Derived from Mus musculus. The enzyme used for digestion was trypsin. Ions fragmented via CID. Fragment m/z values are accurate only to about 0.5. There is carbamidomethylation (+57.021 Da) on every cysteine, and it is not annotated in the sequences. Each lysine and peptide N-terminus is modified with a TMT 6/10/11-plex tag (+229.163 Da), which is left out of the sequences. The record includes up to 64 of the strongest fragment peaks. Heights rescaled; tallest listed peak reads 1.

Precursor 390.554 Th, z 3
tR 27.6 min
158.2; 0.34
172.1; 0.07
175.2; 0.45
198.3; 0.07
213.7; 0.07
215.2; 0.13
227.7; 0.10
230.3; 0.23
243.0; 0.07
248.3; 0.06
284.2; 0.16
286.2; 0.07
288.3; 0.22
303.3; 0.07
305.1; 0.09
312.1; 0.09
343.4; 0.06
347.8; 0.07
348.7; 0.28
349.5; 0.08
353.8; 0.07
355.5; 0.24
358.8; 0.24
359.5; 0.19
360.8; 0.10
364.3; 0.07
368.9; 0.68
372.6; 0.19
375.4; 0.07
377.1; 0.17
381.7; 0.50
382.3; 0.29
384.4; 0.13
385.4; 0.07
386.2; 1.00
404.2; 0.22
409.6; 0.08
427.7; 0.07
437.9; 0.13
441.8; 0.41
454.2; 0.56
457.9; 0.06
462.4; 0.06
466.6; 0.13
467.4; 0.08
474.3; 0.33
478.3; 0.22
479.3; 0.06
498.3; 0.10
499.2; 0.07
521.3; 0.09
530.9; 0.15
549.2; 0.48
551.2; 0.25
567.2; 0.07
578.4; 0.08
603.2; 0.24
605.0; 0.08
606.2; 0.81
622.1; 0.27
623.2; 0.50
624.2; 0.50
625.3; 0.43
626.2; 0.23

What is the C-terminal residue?
R, arginine.

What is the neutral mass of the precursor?
Neutral mass = 3 × (m/z − 1.00728) = 1168.640 Da.

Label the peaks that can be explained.
175.2,y1 +R
288.3,y2 +L
474.3,y4 +GE
603.2,y5 +E
358.8,y6++ +L
454.2,b2 +SH
227.7,b2++
567.2,b3 +L
284.2,b3++
348.7,b4++ +E
377.1,b5++ +G
441.8,b6++ +E
498.3,b7++ +L

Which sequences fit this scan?
1. SHLEGELR [high, 99%]

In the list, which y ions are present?
y1, y2, y4, y5 and y6.